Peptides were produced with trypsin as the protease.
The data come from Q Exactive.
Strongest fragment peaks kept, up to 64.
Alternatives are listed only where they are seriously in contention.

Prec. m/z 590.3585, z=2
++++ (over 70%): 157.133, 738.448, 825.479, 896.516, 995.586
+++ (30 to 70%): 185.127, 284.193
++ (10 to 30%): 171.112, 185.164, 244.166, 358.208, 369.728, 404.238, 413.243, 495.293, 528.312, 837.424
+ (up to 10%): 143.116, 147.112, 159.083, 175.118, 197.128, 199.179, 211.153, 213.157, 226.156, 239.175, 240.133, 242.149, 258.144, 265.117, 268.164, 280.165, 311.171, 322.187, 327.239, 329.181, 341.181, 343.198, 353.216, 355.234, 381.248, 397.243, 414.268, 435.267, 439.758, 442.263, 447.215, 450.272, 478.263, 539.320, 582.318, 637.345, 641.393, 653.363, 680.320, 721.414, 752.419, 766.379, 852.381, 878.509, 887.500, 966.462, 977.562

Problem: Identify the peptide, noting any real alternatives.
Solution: {"AIVASPLGLNPK": "near certain, 99%"}

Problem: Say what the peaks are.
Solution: [(147.11, "y1"), (244.17, "y2"), (358.21, "y3"), (528.31, "y5"), (641.39, "y6"), (738.45, "y7"), (369.73, "y7^2"), (825.48, "y8"), (413.24, "y8^2"), (896.52, "y9"), (995.59, "y10"), (185.13, "b2"), (284.19, "b3"), (355.23, "b4"), (442.26, "b5"), (539.32, "b6"), (226.16, "y2-H2O"), (341.18, "y3-NH3"), (721.41, "y7-NH3"), (404.24, "y8-H2O^2"), (878.51, "y9-H2O"), (439.76, "y9-H2O^2"), (977.56, "y10-H2O"), (157.13, "a2"), (327.24, "a4"), (414.27, "a5"), (143.12, "internal VA-CO"), (171.11, "internal VA"), (185.16, "internal IV-CO"), (213.16, "internal IV"), (240.13, "internal VAS-H2O"), (258.14, "internal VAS"), (268.16, "internal PLG"), (381.25, "internal PLGL"), (495.29, "internal PLGLN")]

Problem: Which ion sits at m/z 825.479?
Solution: m/z: 825.479 | Ion: y8 | Description: the last 8 residues (SPLGLNPK), charge 1+

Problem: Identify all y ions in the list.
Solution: y1, y2, y3, y5, y6, y7, y8, y9 and y10.

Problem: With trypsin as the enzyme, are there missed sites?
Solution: None present.